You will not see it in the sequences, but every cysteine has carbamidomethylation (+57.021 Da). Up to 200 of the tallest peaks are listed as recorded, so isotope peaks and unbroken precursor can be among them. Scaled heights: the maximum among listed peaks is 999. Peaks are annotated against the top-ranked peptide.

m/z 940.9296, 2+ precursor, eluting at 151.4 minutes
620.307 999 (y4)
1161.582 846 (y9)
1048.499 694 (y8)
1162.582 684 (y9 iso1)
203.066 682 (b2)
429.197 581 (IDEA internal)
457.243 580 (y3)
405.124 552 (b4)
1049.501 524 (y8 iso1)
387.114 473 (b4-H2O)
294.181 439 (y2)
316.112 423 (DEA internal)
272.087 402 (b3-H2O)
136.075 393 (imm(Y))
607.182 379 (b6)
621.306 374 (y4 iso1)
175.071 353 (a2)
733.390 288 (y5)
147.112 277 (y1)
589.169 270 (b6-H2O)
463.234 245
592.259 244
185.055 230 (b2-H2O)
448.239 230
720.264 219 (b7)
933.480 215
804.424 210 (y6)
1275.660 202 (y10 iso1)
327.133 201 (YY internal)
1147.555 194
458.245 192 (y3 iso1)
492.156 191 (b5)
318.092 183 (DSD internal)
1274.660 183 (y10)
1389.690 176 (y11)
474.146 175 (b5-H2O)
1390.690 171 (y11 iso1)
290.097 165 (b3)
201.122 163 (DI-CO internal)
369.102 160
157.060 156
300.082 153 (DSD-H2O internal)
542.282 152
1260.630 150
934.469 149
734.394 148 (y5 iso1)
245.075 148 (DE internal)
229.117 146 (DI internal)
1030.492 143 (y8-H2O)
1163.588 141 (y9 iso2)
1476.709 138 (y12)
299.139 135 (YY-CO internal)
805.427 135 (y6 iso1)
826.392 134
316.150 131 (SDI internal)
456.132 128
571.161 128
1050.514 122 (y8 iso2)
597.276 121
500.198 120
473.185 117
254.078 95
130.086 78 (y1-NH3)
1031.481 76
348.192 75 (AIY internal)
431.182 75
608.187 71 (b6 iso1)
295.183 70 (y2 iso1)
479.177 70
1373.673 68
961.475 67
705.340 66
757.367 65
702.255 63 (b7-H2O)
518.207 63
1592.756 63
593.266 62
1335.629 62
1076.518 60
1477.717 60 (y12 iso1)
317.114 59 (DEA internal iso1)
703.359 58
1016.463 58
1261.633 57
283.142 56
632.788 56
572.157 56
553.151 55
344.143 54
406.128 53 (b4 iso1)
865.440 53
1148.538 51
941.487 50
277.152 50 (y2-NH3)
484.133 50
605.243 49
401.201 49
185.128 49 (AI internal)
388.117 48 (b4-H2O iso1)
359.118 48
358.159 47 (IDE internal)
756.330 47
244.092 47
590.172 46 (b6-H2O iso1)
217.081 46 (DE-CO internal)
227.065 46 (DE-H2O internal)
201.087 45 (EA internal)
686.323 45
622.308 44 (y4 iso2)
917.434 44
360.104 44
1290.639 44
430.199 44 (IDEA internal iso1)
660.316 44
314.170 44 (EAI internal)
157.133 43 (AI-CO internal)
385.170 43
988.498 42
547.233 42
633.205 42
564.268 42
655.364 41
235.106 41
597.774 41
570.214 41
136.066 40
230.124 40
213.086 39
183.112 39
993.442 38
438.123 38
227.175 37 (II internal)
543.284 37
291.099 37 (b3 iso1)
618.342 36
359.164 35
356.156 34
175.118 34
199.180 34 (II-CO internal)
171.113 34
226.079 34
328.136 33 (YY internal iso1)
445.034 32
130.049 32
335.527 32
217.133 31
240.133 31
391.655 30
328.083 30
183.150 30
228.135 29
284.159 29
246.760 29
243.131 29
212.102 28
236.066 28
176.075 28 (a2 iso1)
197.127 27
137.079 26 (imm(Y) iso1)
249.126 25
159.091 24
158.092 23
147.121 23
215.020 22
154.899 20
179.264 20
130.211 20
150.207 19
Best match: DSSDSDIIDEAIYYFK
Probability correct: 0.99
PTMs: none; Elemental formula: C84H121N17O32; Share of listed intensity explained: 72%; Bonds covered: 13 of 15; Protein match: Actin-related protein 2/3 complex subunit 3 (MEDL_48743, A0A8S3U2H8); Position in protein: 34-49; Species: Mytilus edulis

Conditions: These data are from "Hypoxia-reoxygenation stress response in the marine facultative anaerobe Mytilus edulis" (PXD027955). The sample originates from Mytilus edulis. Proteins were digested with trypsin. Run on Q Exactive.